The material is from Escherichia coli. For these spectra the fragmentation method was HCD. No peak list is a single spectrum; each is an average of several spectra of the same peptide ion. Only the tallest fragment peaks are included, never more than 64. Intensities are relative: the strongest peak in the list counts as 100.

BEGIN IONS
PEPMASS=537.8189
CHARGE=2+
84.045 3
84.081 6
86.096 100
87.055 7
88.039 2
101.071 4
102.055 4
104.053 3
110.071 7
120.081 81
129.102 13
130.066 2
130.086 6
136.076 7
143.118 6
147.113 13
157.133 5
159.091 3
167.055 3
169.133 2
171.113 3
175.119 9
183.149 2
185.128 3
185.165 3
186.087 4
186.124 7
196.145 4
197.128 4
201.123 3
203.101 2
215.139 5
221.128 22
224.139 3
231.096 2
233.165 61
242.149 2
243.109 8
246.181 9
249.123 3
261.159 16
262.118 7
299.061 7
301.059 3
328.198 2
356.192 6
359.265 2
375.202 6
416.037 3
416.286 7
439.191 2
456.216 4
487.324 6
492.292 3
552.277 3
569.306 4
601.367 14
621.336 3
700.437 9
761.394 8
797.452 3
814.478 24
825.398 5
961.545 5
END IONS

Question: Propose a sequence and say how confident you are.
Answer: {"LFNVNAGIVK": "99%"}

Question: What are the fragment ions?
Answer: y1 147.113; y2 246.181; y3 359.265; y4 416.286; y5 487.324; y6 601.367; y7 700.437; y8 814.478; y9 961.545; b2 261.159; b3 375.202; y1-H2O 129.102; y1-NH3 130.086; y8-NH3 797.452; a2 233.165; internal GI-CO 143.118; internal GI 171.113; internal NA 186.087; internal AGI 242.149; internal NAG 243.109; internal FN 262.118; internal NAGI 356.192; immonium K-NH3 84.081; immonium L/I 86.096; immonium N 87.055; immonium F 120.081

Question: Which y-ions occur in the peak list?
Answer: y1, y2, y3, y4, y5, y6, y7, y8 and y9.

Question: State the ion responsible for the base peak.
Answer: The peak at m/z 86.096 is assigned to immonium L/I, which represents the immonium ion of leucine or isoleucine.

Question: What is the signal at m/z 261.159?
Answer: That's b2 at m/z 261.159, in other words the first 2 residues (LF), charge 1+.

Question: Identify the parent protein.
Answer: Malate dehydrogenase (mdh, P61889), residues 90 to 99.